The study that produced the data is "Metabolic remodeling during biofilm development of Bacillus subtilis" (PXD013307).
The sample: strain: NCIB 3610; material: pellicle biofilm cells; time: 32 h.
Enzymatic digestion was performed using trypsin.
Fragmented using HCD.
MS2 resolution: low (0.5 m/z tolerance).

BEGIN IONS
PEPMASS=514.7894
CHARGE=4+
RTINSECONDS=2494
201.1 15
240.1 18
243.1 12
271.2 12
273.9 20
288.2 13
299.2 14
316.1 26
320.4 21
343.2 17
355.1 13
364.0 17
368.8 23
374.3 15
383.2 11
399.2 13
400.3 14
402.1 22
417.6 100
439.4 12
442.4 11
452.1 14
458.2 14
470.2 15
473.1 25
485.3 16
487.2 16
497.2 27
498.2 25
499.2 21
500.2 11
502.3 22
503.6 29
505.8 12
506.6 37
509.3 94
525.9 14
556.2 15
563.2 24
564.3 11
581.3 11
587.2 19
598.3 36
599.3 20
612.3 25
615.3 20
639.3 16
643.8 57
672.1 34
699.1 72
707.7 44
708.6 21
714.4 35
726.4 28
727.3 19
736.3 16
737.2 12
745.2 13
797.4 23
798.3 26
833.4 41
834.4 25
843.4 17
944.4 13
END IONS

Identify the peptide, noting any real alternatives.
KRYDPSYSLIPPHLTLR
ID confidence: 0.99

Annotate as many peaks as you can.
y2 (288.2) | y5²⁺ (320.4) | b6²⁺ (374.3) | y7²⁺ (417.6) | y4-NH3 (485.3) | y4 (502.3) | b4 (563.2) | b4+i (564.3) | b10²⁺ (612.3) | y5 (639.3) | y12²⁺ (699.1) | y6 (736.3) | y7 (833.4)

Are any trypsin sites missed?
Yes; the enzyme missed 2, after K1 and R2.

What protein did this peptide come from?
Putative phosphoesterase YjcG (yjcG, O31629), residues 22 to 38.

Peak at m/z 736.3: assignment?
Assignment for m/z 736.3: y6, i.e. the last 6 residues (PHLTLR), charge 1+.

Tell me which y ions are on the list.
y2, y4, y5, y6, y7 and y12.